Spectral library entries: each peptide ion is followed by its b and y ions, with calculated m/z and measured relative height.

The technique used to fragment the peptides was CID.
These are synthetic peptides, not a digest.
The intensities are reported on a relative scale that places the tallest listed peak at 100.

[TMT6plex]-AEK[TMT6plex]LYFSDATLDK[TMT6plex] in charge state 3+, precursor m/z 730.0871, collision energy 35
706.895 / 100 = b8++ | 906.993 / 40 = b12++ | 776.472 / 25 = y5 |
376.276 / 24 = y1 | 792.937 / 19 = b10++ | 742.414 / 15 = b9++ |
532.331 / 13 = b5++ | 605.865 / 13 = b6++ | 705.434 / 12 = y4 |
491.303 / 11 = y2 | 450.800 / 10 = b4++ | 604.387 / 10 = y3 |
649.381 / 10 = b7++ | 978.531 / 7 = y7 | 849.479 / 6 = b11++ |
1125.599 / 6 = y8 | 891.498 / 5 = y6 | 394.258 / 4 = b3++ |
430.250 / 3 = b2 | 880.006 / 3 = y11++ | 944.527 / 3 = y12++ |
1063.655 / 2 = b5 | 1288.662 / 2 = y9 | 301.207 / 1 = b1 |
701.377 / 1 = y10++ | 900.592 / 1 = b4

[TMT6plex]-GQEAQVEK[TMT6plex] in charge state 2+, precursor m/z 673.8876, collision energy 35
803.482 / 100 = y5 | 544.293 / 87 = b3 | 376.276 / 83 = y1 |
743.389 / 81 = b5 | 971.500 / 73 = b7 | 505.318 / 63 = y2 |
842.457 / 55 = b6 | 604.387 / 49 = y3 | 615.330 / 42 = b4 |
732.445 / 36 = y4 | 932.525 / 27 = y6 | 415.250 / 26 = b2 |
287.192 / 15 = b1 | 1060.584 / 11 = y7 | 466.766 / 2 = y6++ |
530.795 / 2 = y7++

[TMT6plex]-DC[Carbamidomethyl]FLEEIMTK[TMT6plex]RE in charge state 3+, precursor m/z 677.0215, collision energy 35
503.799 / 100 = y6++ | 842.934 / 65 = y11++ | 894.423 / 53 = b5 |
1023.465 / 52 = b6 | 568.321 / 45 = y7++ | 345.197 / 28 = b1 |
652.296 / 25 = b3 | 765.380 / 23 = b4 | 505.228 / 16 = b2 |
762.467 / 15 = y4 | 863.451 / 13 = b10++ | 893.508 / 13 = y5 |
1136.550 / 11 = b7 | 632.842 / 8 = y8++ | 1006.592 / 7 = y6 |
689.384 / 5 = y9++ | 661.419 / 4 = y3 | 381.737 / 3 = y4++ |
447.257 / 3 = y5++ | 1135.634 / 3 = y7 | 304.162 / 1 = y2 |
331.213 / 1 = y3++ | 1264.677 / 1 = y8 | 1267.590 / 1 = b8

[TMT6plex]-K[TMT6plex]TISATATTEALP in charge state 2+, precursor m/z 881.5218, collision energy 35
823.990 / 100 = b12++ | 767.448 / 62 = b11++ | 731.930 / 9 = b10++ |
566.361 / 3 = b7++ | 667.408 / 2 = b9++ | 801.560 / 2 = b3 |
616.884 / 1 = b8++

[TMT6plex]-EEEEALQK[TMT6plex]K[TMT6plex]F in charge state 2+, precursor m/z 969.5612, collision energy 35
887.022 / 100 = b9++ | 746.341 / 30 = b4 | 817.378 / 27 = b5 |
1192.782 / 25 = y6 | 880.602 / 23 = y3 | 930.462 / 19 = b6 |
1008.661 / 19 = y4 | 617.298 / 18 = b3 | 1121.745 / 18 = y5 |
1058.520 / 16 = b7 | 488.255 / 14 = b2 | 523.344 / 13 = y2 |
790.458 / 13 = y9++ | 1321.824 / 13 = y7 | 1415.778 / 11 = b8 |
1450.867 / 11 = y8 | 661.416 / 10 = y7++ | 359.213 / 8 = b1 |
596.895 / 8 = y6++ | 708.393 / 8 = b8++ | 725.937 / 7 = y8++ |
1579.910 / 7 = y9 | 561.376 / 3 = y5++

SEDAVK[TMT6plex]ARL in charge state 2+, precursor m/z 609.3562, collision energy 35
443.805 / 100 = y6++ | 543.809 / 22 = b8++ | 501.319 / 20 = y7++ |
502.214 / 16 = b5 | 859.472 / 4 = b6 | 332.109 / 3 = b3 |
359.240 / 3 = y3 | 403.146 / 3 = b4 | 565.840 / 3 = y8++ |
716.498 / 3 = y4 | 930.509 / 3 = b7 | 408.287 / 2 = y5++ |
815.566 / 2 = y5 | 217.082 / 1 = b2 | 1001.630 / 1 = y7

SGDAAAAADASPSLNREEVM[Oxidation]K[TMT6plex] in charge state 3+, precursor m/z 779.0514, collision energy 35
896.459 / 100 = y14++ | 724.392 / 90 = y10++ | 931.978 / 84 = y15++ |
967.496 / 65 = y16++ | 860.940 / 63 = y13++ | 803.427 / 36 = y12++ |
767.908 / 21 = y11++ | 888.369 / 19 = b11 | 615.273 / 18 = b8 |
544.236 / 17 = b7 | 730.300 / 17 = b9 | 1003.015 / 15 = y17++ |
473.199 / 14 = b6 | 801.337 / 14 = b10 | 402.162 / 7 = b5 |
575.808 / 7 = y7++ | 751.422 / 7 = y4 | 906.922 / 5 = b19++ |
376.276 / 4 = y1 | 523.311 / 4 = y2 | 675.866 / 4 = y9++ |
980.439 / 4 = b20++ | 260.088 / 3 = b3 | 331.125 / 3 = b4 |
622.380 / 3 = y3 | 728.345 / 3 = b16++ | 792.866 / 3 = b17++ |
857.387 / 3 = b18++ | 518.787 / 2 = y6++ | 632.350 / 2 = y8++ |
880.465 / 2 = y5 | 985.422 / 2 = b12 | 1038.533 / 2 = y18++ |
311.693 / 1 = y3++ | 440.736 / 1 = y5++ | 1072.454 / 1 = b13 |
1185.538 / 1 = b14

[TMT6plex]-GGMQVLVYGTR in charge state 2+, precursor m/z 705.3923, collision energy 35
914.533 / 100 = b7 | 815.465 / 95 = b6 | 603.312 / 91 = b4 |
1077.596 / 31 = b8 | 935.531 / 24 = y8 | 595.320 / 23 = y5 |
496.251 / 22 = y4 | 807.472 / 21 = y7 | 475.254 / 20 = b3 |
1123.593 / 15 = y10 | 1235.666 / 15 = b10 | 344.213 / 10 = b2 |
1134.618 / 10 = b9 | 333.188 / 8 = y3 | 1066.571 / 8 = y9 |
287.192 / 7 = b1 | 298.164 / 3 = y5++ | 276.167 / 2 = y2 |
708.404 / 1 = y6

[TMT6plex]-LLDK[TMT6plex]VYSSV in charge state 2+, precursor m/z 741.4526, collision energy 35
571.365 / 100 = b3 | 595.881 / 86 = b6++ | 911.540 / 82 = y6 |
639.397 / 65 = b7++ | 514.349 / 58 = b5++ | 682.913 / 35 = b8++ |
464.815 / 31 = b4++ | 1139.651 / 25 = y8 | 1026.567 / 19 = y7 |
343.254 / 18 = b1 | 456.338 / 11 = b2 | 1027.692 / 11 = b5 |
570.329 / 4 = y8++ | 928.623 / 4 = b4 | 1190.755 / 2 = b6

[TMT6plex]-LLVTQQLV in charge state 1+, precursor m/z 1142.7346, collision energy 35
1025.656 / 100 = b7 | 912.572 / 79 = b6 | 555.407 / 30 = b3 |
784.513 / 27 = b5 | 456.338 / 17 = b2 | 656.454 / 17 = b4 |
343.254 / 5 = b1 | 800.488 / 1 = y7

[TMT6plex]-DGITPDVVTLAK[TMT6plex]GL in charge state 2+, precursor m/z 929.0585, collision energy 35
713.403 / 100 = b5 | 1241.767 / 100 = y10 | 828.430 / 87 = b6 |
835.000 / 87 = b12++ | 616.350 / 62 = b4 | 515.303 / 50 = b3 |
1029.687 / 50 = y8 | 617.418 / 37 = y4 | 831.550 / 37 = y6 |
863.511 / 37 = b13++ | 1342.814 / 37 = y11 | 345.197 / 25 = b1 |
402.219 / 25 = b2 | 546.381 / 25 = y3 | 572.861 / 25 = y9++ |
730.502 / 25 = y5 | 1026.567 / 25 = b8 | 1127.615 / 12 = b9 |
1240.699 / 12 = b10 | 1311.736 / 12 = b11 | 1512.920 / 12 = y13

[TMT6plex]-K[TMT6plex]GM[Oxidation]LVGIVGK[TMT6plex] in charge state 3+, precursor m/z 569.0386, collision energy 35
532.366 / 100 = y3 | 702.471 / 98 = y5 | 433.297 / 97 = y2 |
502.322 / 97 = b5++ | 587.428 / 97 = b1 | 636.909 / 82 = b8++ |
530.833 / 81 = b6++ | 452.788 / 40 = b4++ | 376.276 / 24 = y1 |
801.540 / 24 = y6 | 396.246 / 20 = b3++ | 645.450 / 19 = y4 |
665.420 / 14 = b9++ | 914.624 / 9 = y7 | 644.450 / 8 = b2 |
266.686 / 3 = y3++ | 294.218 / 3 = b1++ | 322.728 / 3 = b2++ |
323.228 / 2 = y4++ | 351.739 / 2 = y5++ | 401.273 / 2 = y6++ |
791.485 / 2 = b3 | 1060.659 / 2 = b6 | 1061.659 / 2 = y8 |
1118.681 / 2 = y9 | 188.642 / 1 = y1++ | 904.569 / 1 = b4 |
1003.637 / 1 = b5 | 1173.743 / 1 = b7

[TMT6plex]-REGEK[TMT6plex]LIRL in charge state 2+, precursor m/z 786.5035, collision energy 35
720.956 / 100 = b8++ | 701.378 / 38 = b4 | 871.629 / 22 = y5 |
1057.693 / 13 = y7 | 642.906 / 10 = b7++ | 1186.736 / 10 = y8 |
386.271 / 9 = b1 | 1058.636 / 8 = b5 | 515.314 / 5 = b2 |
572.335 / 5 = b3 | 500.839 / 4 = y6++ | 586.364 / 4 = b6++ |
1284.804 / 4 = b7 | 514.371 / 2 = y4 | 529.350 / 2 = y7++ |
529.822 / 1 = b5++ | 1171.720 / 1 = b6